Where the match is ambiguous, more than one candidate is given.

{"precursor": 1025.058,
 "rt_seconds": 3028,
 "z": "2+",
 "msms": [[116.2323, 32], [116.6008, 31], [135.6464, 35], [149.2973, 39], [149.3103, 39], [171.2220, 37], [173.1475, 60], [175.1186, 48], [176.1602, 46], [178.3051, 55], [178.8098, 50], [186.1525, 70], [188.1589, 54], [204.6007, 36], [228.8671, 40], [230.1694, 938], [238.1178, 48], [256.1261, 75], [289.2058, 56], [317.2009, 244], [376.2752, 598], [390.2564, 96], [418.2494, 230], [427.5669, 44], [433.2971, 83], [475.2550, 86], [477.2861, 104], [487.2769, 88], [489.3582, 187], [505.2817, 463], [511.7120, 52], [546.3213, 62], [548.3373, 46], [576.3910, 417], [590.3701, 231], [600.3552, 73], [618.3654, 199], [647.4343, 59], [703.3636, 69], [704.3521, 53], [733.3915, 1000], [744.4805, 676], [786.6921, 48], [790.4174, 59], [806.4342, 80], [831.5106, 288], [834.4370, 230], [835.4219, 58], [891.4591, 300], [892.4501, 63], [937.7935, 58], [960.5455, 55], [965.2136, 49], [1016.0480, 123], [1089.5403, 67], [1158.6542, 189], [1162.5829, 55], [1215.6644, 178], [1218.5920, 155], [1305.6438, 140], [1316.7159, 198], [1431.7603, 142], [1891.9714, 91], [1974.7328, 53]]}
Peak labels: 376.2752 y1; 489.3582 y2; 576.3910 y3; 647.4343 y4; 744.4805 y5; 831.5106 y6; 960.5455 y7; 1158.6542 y9; 1215.6644 y10; 1316.7159 y11; 1431.7603 y12; 317.2009 b1; 418.2494 b2; 505.2817 b3; 618.3654 b4; 733.3915 b5; 834.4370 b6; 891.4591 b7; 1218.5920 b10; 1305.6438 b11; 600.3552 b4-18; 289.2058 a1; 390.2564 a2; 477.2861 a3; 590.3701 a4; 1016.0480 prec-18^2; 230.1694 intact tag
Ranked matches:
1) (tmt)-STSIDTGPTESPASLK(tmt) (confidence 0.99)
Modifications: a TMT 6/10/11-plex tag on the N-terminus and a TMT 6/10/11-plex tag on K16
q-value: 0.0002
Source protein: Intersectin-1 (Itsn1, Q9Z0R4)
Protein's organism: Mus musculus
Observed mass: 2048.101 Da
Order not fixed by the main ion series: P8-T9

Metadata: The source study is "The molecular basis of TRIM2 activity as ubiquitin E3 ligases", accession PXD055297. Organisms in this study: Homo sapiens and Mus musculus. Conditions of this sample: method: TMT isobaric labelling, high pH reversed-phase fractionation, nanoLC-MS/MS DDA; fraction: fraction 10. Proteolytic enzyme: trypsin. The experiment used HCD for fragmentation.